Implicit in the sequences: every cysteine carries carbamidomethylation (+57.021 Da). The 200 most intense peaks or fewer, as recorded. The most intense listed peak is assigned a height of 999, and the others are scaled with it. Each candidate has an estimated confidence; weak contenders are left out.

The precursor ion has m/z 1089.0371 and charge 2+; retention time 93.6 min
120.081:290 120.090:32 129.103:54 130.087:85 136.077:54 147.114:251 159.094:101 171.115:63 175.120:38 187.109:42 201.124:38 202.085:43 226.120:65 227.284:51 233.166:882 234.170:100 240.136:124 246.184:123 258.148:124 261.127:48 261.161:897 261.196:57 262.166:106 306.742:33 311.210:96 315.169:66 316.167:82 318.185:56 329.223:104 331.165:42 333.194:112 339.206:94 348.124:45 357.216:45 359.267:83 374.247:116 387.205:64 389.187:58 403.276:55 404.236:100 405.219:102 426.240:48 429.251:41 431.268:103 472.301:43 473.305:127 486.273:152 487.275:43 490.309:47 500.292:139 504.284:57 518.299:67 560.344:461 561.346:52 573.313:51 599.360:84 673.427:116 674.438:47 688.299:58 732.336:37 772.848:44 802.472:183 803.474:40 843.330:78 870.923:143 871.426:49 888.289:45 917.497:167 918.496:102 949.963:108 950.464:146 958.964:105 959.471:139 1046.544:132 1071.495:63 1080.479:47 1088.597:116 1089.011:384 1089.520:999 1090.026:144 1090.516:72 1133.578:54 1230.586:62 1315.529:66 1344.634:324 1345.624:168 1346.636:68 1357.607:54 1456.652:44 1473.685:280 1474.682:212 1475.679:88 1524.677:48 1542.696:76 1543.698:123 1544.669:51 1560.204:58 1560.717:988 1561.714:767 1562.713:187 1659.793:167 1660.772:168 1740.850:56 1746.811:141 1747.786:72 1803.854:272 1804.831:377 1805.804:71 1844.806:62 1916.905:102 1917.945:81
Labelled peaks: y1 +K 147.114; y2 +V 246.184; y3 +L 359.267; y4 +N 473.305; y5 +S 560.344; y6 +I 673.427; y7 +E 802.472; y8 +D 917.497; y9 +E 1046.544; y10 +S 1133.578; y12 +D(-h2o)N 1344.634; y13 +E 1473.685; y14 +S 1560.717; y15 +V 1659.793; y16 +S 1746.811; y17 +G 1803.854; y18 +I 1916.905; y18^2 958.964; b2 +FI 261.161; b3 +I 374.247; b4 +G 431.268; b5 +S 518.299; y1-H2O 129.103; y1-NH3 130.087; y11-NH3 1230.586; y13-NH3 1456.652; y14-H2O 1542.696; y14-NH3 1543.698; y18-H2O^2 949.963; y18-NH3^2 950.464; b5-H2O 500.292; b6-H2O 599.360; b13-H2O 1357.607; a2 233.166; a4 403.276; a5 490.309; int(IG) 171.115; int(SV) 187.109; int(IS) 201.124; int(NS) 202.085; int(IGS-H2O) 240.136; int(IGS) 258.148; int(ISN) 315.169; int(GSVS) 331.165; int(IGSV) 357.216; F immonium 120.081; a2 iso1 234.170; b2 iso1 262.166; y5 iso1 561.346; y7 iso1 803.474; y8 iso1 918.496; y18^2 iso1 959.471; y13 iso1 1474.682; y13 iso2 1475.679; y14 iso1 1561.714; y14 iso2 1562.713
Hits:
- FIIGSVSED(-h2o)NSEDEISNLVK: good
Elemental formula: C94H149N23O36
Calculated monoisotopic mass: 2176.0536 Da
Precursor mass error: +2.8 ppm
Explained intensity: 64%
Observed mass: 2176.060 Da
Residues whose order the peaks leave open: F1-I2, D9-N10

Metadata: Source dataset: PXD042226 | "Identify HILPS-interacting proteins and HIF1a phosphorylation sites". Material from Homo sapiens was analysed. Sample conditions: material: RNA pull-down eluate; treatment: bait: biotinylated antisense HILPS RNA (control). For digestion, trypsin was used. MS2 spectra: HCD, acquired on Q Exactive.